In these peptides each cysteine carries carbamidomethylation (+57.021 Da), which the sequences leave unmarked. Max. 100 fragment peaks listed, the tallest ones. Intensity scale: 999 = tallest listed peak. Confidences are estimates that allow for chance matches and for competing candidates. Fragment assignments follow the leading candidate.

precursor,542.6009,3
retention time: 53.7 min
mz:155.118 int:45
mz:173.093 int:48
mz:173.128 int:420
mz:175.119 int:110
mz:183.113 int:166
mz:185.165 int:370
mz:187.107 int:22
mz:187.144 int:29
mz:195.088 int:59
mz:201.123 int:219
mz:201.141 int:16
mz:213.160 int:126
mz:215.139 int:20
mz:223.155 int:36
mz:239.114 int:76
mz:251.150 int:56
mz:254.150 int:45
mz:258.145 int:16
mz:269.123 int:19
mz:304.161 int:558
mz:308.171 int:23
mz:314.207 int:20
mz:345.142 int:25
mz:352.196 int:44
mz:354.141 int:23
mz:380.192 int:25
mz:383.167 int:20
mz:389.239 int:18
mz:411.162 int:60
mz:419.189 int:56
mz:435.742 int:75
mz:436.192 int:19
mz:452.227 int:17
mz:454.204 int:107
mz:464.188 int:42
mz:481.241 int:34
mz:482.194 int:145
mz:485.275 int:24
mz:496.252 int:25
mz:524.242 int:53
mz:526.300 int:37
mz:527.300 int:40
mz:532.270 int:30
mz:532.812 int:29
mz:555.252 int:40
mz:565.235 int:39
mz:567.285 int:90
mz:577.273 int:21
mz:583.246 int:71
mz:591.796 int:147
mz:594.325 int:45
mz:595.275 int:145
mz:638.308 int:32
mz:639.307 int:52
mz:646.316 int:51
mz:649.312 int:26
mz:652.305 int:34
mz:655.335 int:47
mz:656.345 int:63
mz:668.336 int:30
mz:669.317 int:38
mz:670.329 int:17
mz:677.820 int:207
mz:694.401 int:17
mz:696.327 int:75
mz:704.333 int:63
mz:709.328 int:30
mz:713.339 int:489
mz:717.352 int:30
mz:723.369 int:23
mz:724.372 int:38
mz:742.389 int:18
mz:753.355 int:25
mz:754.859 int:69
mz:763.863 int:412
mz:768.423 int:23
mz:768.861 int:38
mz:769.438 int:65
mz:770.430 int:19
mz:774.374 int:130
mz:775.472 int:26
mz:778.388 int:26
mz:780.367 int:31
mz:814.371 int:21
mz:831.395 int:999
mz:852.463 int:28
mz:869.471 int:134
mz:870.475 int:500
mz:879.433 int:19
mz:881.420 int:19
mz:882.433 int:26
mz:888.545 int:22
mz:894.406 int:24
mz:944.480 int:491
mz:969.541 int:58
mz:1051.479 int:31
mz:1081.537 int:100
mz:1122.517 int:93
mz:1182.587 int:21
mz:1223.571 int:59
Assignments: int. TA at 173.093, a2 at 173.128, y1 at 175.119, b2-H2O at 183.113, b2 at 201.123, int. HL-CO at 223.155, int. TH at 239.114, int. HL at 251.150, b3-H2O at 254.150, y2 at 304.161, int. HLG at 308.171, int. TAGD at 345.142, int. THL at 352.196, int. DTH at 354.141, int. GDTH at 411.162, y3 at 419.189, y4 at 532.270, y11++ at 591.796, y5 at 646.316, y12++ at 649.312, y13++ at 677.820, y14-H2O++ at 704.333, y14++ at 713.339, y6 at 717.352, y15-H2O++ at 754.859, y15++ at 763.863, y7 at 774.374, y8-NH3 at 814.371, y8 at 831.395, y9 at 944.480, y10 at 1081.537, y11 at 1182.587
Plausible peptides: {"VTAGDTHLGGANIDER": "99%"}
PTMs: none
Share of listed intensity explained: 59%
From protein: Chaperone protein DnaK (dnaK, O67118)
Species: Aquifex aeolicus
Likely co-fragmented peptide: LVTLEHIEK (2+, m/z 541.32): b2 at 213.160, b3 at 314.207, y3 at 389.239, y4 at 526.300, y6 at 768.423, y7 at 869.471

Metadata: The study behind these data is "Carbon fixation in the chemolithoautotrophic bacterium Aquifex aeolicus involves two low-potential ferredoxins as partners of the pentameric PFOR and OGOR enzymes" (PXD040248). Species: Aquifex aeolicus. Sample conditions: strain: VF5; material: cells; medium: SME mineral medium with thiosulfate under H2/CO2; time: late exponential phase; extract: total protein extract (5% SDS), S-Trap digestion. The proteins were cleaved with trypsin. The spectra come from Q Exactive, and fragmentation was by HCD.